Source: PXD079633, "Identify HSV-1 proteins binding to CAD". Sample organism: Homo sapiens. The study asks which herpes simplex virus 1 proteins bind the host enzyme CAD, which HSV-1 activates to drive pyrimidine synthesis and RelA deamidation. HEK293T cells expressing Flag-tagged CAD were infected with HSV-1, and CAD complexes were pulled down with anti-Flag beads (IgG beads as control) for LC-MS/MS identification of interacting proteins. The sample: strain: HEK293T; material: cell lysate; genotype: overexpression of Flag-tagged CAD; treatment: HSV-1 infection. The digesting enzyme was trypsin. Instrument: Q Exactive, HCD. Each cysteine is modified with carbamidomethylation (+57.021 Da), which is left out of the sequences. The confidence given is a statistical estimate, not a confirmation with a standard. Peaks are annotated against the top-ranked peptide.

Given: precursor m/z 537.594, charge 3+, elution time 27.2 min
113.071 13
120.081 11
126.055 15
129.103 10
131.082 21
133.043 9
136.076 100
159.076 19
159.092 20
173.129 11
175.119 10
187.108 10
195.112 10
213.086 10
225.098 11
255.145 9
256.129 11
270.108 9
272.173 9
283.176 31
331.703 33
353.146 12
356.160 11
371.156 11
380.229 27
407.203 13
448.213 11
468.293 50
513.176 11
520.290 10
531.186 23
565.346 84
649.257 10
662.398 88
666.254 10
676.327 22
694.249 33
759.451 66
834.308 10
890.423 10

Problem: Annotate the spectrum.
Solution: {"y1 +R": 175.119, "y2 +P": 272.173, "y4 +PV": 468.293, "y5 +P": 565.346, "y5 2+": 283.176, "y6 +P": 662.398, "y6 2+": 331.703, "y7 +P": 759.451, "y7 2+": 380.229, "b2 +GT": 159.076, "b3 +P": 256.129, "b4 +D": 371.156, "y2-NH3": 255.145, "b4-H2O": 353.146, "b8-H2O": 834.308, "a2": 131.082, "int. PP": 195.112, "int. PD": 213.086, "int. PDG": 270.108, "int. PDGTC": 531.186, "int. PDGTCY": 694.249, "immonium C(cam)": 133.043, "immonium Y": 136.076}

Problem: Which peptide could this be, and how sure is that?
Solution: GTPDGTCYPPPPVPR
Chance of being right: 99%

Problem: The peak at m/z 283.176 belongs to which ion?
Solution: Ion y5 2+ is the peak at m/z 283.176: the last 5 residues (PPVPR), charge 2+.

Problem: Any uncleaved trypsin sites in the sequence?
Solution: Zero.